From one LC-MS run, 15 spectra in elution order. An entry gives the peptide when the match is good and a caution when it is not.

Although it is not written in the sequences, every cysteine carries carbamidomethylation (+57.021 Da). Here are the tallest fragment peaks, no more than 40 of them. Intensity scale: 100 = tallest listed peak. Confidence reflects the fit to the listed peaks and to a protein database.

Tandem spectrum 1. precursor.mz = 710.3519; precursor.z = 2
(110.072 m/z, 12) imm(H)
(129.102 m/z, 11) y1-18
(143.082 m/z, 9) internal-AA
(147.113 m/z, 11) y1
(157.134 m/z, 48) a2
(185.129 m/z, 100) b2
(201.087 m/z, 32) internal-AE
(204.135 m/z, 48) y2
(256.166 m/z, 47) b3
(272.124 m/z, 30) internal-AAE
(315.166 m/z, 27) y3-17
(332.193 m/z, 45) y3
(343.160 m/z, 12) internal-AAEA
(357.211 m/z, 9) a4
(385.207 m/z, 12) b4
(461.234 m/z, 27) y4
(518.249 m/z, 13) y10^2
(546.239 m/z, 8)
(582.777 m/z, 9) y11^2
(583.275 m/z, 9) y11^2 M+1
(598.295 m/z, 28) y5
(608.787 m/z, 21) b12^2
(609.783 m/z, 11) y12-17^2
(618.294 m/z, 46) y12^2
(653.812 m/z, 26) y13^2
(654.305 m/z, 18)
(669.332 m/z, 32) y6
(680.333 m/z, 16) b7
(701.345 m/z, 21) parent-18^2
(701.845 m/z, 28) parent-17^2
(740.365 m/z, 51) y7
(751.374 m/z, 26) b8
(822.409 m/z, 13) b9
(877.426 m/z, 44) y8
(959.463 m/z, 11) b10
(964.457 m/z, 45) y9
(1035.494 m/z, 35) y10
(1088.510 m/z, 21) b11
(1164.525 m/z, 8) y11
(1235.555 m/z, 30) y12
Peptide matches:
#1 LAAEASHAAHEQGK, 99%

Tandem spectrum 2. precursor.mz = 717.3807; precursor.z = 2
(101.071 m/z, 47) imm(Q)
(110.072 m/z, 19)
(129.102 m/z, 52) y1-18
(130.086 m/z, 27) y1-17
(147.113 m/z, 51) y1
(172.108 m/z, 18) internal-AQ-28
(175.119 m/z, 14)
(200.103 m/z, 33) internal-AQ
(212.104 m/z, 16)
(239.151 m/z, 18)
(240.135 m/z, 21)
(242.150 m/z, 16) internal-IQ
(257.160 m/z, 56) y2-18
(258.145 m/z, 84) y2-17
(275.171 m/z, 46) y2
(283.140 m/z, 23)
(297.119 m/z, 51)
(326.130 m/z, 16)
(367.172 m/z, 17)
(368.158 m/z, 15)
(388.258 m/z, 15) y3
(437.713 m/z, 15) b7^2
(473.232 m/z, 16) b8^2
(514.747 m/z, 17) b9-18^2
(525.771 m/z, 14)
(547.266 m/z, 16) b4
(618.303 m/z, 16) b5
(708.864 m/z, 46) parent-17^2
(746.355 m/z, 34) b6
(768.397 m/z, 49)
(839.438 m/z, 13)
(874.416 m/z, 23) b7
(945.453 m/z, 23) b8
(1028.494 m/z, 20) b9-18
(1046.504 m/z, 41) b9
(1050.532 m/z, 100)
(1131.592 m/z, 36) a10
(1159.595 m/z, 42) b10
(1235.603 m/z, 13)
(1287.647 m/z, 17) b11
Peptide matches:
#1 RFNEAQQATIQK, 99%

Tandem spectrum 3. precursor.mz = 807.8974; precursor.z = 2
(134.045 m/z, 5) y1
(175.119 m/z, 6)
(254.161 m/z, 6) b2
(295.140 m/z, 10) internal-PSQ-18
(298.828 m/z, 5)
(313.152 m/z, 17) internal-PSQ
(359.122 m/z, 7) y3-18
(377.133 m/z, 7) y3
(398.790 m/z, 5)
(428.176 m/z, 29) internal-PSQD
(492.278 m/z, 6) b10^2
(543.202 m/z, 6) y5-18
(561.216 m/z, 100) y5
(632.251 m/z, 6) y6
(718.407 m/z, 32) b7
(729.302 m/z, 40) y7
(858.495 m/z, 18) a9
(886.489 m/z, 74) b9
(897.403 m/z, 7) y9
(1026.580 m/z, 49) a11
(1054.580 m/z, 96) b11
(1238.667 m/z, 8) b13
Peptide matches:
#1 RPQPAPAPAPAPSQDD, 90%

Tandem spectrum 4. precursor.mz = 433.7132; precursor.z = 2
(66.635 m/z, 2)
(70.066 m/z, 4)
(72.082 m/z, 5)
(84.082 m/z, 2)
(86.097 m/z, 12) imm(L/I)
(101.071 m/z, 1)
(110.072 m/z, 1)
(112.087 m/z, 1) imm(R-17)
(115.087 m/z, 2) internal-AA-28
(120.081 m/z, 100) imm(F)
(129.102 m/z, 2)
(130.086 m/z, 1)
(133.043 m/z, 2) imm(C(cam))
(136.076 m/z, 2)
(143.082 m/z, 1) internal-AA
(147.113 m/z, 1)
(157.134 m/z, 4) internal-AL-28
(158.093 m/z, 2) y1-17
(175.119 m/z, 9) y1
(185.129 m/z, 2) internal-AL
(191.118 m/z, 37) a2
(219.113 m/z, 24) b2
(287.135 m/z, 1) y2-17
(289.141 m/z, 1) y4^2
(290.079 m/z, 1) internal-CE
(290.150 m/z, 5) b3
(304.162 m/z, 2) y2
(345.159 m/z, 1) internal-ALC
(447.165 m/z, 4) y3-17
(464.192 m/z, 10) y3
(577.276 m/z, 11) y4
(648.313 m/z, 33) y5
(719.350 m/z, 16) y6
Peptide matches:
#1 FAALCER, 99%

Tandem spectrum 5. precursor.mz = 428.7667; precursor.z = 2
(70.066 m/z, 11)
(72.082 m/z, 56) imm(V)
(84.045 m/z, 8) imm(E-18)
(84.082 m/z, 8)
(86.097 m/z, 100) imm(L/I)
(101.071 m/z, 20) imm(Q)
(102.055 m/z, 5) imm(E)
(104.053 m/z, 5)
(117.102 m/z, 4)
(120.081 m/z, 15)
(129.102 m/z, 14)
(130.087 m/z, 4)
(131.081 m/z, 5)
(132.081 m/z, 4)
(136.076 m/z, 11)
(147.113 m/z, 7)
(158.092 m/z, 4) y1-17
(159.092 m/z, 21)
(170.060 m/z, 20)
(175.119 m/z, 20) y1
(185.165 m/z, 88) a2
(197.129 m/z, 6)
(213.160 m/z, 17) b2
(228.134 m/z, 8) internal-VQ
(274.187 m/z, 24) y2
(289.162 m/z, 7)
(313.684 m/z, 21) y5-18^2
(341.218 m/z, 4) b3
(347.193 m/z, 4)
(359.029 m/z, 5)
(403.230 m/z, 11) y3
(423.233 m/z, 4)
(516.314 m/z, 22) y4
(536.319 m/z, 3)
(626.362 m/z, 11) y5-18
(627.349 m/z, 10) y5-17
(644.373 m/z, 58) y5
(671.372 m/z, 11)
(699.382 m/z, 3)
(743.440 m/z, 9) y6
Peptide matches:
#1 LVQLEVR, 99%

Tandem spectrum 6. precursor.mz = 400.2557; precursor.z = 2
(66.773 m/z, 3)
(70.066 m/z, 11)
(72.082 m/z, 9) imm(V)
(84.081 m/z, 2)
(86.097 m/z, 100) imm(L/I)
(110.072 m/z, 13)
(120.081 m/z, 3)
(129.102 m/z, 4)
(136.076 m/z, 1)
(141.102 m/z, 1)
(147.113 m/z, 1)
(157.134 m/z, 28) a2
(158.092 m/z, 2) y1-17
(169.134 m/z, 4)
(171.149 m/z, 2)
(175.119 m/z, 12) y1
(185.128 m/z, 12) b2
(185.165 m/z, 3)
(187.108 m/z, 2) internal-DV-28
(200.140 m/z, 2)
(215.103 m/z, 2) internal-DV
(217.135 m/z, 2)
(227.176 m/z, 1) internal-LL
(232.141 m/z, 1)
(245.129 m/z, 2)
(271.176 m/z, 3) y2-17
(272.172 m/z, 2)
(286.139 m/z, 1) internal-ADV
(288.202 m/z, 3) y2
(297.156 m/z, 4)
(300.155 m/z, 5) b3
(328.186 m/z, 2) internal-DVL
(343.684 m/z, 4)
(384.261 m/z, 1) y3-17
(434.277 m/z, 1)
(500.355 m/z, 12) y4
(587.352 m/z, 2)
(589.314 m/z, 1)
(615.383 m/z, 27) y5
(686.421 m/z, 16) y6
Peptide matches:
#1 LADVLLR, 99%

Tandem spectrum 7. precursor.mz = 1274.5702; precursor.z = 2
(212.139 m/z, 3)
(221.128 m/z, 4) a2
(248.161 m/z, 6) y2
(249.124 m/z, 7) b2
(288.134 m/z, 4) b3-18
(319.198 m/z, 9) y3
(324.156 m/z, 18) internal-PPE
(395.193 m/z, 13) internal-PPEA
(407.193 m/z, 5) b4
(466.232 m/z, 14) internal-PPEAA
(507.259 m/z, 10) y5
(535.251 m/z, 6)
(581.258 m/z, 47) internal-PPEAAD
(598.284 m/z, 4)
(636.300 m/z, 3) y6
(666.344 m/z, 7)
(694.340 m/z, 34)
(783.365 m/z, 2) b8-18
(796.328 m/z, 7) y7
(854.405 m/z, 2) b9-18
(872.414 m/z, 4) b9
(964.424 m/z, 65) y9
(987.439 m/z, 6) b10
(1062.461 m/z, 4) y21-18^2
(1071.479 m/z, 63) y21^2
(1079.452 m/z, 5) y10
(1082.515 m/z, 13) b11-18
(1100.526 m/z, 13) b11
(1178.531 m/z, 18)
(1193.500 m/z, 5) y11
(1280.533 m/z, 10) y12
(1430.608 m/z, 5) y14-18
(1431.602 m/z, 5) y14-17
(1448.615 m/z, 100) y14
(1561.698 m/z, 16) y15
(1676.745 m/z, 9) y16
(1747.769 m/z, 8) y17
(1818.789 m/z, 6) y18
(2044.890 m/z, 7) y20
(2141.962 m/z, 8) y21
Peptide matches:
#1 FTGTPPEAADIPASNDPACEGMATK, 99%

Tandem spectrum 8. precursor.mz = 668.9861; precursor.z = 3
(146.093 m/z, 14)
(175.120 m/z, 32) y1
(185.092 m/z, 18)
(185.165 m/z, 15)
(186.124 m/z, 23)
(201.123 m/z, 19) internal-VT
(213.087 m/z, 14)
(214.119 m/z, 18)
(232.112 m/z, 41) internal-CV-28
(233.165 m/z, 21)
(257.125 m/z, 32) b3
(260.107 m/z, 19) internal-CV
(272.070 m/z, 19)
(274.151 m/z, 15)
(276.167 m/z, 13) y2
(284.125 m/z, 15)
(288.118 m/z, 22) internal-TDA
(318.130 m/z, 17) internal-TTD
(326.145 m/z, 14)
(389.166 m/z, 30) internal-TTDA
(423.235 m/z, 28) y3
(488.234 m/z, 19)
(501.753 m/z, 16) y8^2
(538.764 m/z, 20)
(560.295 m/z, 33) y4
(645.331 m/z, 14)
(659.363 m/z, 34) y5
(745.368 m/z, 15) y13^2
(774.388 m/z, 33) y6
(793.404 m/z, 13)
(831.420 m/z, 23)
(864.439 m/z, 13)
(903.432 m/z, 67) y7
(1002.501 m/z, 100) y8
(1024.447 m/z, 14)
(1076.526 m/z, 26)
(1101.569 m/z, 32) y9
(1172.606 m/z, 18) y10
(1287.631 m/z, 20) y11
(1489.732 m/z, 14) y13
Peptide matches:
#1 GAQCVTTDAVVEDVHFTR, 99%

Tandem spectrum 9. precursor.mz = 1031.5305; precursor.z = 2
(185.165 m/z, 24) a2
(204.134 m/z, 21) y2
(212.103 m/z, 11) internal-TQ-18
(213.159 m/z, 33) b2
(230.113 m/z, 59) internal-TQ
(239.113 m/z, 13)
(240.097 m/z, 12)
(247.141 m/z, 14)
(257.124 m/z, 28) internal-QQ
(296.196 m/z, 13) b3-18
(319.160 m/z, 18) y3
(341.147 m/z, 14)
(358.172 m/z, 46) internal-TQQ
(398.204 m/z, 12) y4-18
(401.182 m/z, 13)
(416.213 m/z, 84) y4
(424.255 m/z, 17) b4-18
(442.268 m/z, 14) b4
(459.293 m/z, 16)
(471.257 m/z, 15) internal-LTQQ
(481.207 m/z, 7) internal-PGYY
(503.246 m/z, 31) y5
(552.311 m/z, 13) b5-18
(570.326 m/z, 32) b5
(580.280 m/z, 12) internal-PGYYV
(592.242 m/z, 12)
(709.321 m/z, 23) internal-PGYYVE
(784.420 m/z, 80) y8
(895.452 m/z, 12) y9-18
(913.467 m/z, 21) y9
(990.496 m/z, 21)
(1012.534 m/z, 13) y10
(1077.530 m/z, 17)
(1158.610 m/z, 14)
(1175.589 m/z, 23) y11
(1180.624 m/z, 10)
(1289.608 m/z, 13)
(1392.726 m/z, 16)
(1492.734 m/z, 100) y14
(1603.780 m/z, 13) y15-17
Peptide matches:
#1 VLTQQPGYYVEPALSPDGK, 99%

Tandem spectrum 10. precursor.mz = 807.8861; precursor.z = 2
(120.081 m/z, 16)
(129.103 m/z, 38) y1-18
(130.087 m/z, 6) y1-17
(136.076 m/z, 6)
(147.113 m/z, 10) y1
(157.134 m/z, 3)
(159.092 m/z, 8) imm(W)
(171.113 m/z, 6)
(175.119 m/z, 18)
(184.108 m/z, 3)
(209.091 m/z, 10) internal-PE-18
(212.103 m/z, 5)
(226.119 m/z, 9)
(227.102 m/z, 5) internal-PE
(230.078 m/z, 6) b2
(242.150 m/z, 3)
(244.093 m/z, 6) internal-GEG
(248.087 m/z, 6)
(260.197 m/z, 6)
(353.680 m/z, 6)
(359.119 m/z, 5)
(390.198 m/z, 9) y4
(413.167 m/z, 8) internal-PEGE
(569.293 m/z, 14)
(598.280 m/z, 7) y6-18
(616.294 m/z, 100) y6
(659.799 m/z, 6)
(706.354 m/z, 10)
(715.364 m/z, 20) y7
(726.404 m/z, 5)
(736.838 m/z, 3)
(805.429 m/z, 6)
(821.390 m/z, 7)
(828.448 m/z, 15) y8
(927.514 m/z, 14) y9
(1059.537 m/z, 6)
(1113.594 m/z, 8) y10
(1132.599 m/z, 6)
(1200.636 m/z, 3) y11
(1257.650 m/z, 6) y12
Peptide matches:
#1 DNQGSWVLVPEGEGK, 90%

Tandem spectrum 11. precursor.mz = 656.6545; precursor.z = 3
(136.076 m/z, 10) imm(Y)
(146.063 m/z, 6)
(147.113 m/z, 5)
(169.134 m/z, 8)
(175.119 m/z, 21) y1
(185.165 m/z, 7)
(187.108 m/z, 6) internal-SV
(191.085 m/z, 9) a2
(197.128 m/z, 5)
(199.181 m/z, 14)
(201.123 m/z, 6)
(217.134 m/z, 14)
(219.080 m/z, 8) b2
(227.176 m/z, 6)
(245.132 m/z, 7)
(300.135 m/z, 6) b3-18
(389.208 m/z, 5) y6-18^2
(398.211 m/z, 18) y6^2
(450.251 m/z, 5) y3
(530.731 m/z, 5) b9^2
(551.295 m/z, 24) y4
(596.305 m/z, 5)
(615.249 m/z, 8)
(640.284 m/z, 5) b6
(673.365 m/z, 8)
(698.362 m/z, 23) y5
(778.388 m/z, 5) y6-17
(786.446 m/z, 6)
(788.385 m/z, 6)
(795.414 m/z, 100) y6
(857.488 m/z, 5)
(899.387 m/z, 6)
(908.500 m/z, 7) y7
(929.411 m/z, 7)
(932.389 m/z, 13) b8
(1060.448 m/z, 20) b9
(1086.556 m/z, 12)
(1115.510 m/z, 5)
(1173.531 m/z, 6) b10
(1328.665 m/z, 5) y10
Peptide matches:
#1 MSVQGHYEQLPFTFQR, 99%

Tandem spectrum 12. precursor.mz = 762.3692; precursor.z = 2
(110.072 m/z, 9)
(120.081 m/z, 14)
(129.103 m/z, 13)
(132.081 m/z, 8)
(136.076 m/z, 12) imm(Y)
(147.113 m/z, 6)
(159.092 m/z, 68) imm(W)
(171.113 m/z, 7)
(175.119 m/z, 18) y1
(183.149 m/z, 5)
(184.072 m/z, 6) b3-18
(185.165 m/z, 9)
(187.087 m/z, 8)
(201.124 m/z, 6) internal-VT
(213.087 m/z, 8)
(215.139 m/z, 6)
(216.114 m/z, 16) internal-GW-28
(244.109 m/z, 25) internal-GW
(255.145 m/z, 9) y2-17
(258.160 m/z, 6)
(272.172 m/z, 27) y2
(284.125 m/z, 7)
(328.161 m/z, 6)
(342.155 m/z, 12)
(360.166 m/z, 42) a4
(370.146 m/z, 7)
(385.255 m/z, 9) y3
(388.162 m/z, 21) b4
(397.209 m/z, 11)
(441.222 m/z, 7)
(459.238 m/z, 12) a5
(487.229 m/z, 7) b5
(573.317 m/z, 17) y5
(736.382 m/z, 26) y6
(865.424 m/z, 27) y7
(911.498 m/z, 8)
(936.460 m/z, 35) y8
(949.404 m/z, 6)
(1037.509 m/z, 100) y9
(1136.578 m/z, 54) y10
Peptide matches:
#1 GSGWVTAEYGMLPR, 99%

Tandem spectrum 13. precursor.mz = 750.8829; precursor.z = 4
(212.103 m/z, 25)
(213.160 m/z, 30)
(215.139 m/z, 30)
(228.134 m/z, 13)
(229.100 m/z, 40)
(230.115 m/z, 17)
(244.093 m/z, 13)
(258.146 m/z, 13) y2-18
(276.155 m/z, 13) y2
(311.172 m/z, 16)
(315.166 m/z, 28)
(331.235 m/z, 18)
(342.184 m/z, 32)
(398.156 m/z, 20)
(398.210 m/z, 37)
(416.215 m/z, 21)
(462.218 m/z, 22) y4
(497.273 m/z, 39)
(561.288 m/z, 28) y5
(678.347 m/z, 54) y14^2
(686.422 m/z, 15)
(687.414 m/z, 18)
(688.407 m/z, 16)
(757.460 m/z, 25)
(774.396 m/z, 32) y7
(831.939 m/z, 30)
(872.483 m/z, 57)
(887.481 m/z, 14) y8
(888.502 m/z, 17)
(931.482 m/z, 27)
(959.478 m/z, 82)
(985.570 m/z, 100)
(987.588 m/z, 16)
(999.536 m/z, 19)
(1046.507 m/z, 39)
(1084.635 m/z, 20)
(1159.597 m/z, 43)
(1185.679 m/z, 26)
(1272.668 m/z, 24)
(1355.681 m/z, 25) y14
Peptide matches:
#1 EVKPGYCAEVVGLSGVPGAGDAINVVADEK, 60%
#2 anything else, 40%
Another precursor seems to contribute: SVQTVLDAANAVIAK (2+, m/z 750.43): b3 315.166 | y3 331.235 | b4 416.215 | y7 686.422 | y8 757.460 | y9 872.483 | y10 985.570 | y11 1084.635 | y12 1185.679

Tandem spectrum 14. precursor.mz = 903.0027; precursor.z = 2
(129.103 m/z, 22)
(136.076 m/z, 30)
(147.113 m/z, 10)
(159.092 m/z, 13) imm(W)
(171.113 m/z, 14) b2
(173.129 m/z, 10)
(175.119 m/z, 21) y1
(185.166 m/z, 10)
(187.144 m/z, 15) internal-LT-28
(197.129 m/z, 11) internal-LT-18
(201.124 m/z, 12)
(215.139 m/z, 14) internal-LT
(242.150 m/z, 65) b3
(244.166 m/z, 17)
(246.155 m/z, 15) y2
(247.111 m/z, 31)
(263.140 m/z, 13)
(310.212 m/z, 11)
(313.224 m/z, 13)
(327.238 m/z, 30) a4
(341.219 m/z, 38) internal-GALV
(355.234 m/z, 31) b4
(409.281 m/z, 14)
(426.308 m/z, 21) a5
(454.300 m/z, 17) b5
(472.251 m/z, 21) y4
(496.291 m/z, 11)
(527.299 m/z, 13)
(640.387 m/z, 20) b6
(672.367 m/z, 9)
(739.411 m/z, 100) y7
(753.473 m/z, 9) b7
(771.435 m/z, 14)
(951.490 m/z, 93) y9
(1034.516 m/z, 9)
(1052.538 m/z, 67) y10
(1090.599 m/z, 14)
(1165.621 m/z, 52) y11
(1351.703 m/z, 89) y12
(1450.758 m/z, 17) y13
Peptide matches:
#1 LGALVWLTPDGPLPEAR, 99%

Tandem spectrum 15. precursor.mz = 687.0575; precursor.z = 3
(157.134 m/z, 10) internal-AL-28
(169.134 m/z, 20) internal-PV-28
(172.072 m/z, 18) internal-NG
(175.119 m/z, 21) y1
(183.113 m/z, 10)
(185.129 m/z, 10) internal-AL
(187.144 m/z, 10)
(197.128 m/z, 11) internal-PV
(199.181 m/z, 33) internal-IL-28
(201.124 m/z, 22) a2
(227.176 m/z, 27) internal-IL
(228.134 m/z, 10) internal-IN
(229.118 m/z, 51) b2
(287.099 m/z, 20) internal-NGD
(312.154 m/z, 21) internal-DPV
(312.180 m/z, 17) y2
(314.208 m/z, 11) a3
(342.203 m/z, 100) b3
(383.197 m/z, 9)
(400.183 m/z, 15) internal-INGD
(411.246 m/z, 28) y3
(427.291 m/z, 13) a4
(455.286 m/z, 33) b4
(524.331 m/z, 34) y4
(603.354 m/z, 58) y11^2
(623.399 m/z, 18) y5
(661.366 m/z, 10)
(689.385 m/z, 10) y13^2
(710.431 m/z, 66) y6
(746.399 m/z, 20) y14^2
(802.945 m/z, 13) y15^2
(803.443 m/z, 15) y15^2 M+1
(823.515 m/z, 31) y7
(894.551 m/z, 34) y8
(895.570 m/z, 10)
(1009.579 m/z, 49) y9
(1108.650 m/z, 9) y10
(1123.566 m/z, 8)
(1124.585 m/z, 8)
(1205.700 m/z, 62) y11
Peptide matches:
#1 LDILINGDPVDALSVIVHR, 99%

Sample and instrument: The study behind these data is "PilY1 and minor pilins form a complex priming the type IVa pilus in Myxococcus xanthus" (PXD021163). This sample is of Myxococcus xanthus DK 1622 origin. Conditions of this sample: strain: DK1622 derivative. The sample was digested using trypsin. Instrument: Q Exactive.